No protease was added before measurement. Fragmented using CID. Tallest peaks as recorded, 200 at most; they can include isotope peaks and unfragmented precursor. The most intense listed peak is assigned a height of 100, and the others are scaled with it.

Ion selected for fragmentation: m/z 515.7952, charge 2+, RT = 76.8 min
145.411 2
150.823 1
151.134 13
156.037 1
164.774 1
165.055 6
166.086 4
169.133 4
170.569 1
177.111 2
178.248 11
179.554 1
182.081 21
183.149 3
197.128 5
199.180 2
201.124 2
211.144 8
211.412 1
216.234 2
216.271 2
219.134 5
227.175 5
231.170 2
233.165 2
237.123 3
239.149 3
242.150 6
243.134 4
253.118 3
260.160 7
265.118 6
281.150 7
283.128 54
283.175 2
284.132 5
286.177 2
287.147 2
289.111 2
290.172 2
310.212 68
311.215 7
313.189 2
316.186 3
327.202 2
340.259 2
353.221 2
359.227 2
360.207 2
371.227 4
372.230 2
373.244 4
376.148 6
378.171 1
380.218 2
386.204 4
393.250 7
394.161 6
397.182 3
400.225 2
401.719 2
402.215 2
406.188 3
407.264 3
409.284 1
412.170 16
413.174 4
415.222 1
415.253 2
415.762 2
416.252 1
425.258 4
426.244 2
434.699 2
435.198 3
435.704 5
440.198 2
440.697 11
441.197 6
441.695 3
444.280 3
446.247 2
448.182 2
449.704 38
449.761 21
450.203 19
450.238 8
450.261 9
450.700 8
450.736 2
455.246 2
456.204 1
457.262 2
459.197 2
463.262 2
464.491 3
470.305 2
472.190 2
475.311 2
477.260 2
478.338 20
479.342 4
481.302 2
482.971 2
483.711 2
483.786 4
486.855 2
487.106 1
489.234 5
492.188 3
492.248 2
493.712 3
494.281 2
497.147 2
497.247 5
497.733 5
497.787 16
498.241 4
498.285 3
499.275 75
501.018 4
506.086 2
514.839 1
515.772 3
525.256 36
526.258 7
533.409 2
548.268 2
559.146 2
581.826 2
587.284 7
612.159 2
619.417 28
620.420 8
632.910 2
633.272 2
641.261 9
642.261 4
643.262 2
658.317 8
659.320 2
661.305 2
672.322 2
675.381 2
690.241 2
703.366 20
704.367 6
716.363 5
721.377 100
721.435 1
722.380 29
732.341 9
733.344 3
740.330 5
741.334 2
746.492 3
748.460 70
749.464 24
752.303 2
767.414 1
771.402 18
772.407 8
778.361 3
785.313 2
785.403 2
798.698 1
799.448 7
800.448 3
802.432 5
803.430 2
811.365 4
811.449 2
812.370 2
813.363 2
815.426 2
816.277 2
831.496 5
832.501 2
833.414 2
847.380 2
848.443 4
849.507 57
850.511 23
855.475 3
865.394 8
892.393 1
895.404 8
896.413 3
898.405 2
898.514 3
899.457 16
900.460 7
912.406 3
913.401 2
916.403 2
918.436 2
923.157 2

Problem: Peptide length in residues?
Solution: Number of residues: 9.

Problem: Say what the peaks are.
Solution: 182.081 y1 +Y, 283.128 y2 +T, 412.170 y3 +E, 525.256 y4 +L, 721.377 y6 +PV, 211.144 b2 +LP, 310.212 b3 +V, 407.264 b4 +P, 619.417 b6 +VL, 748.460 b7 +E, 849.507 b8 +T, 265.118 y2-18, 394.161 y3-18, 703.366 y6-18, 802.432 y7-18, 831.496 b8-18, 183.149 a2, 169.133 int. PV-28, 197.128 int. PV, 243.134 int. LE, 393.250 int. PVPV, 409.284 int. VPVL, 284.132 y2 isotope, 311.215 b3 isotope, 413.174 y3 isotope, 526.258 y4 isotope, 620.420 b6 isotope, 704.367 y6-18 isotope, 722.380 y6 isotope, 749.464 b7 isotope, 803.430 y7-18 isotope, 832.501 b8-18 isotope, 850.511 b8 isotope

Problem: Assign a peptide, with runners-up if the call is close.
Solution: LPVPVLETY (confidence 99%)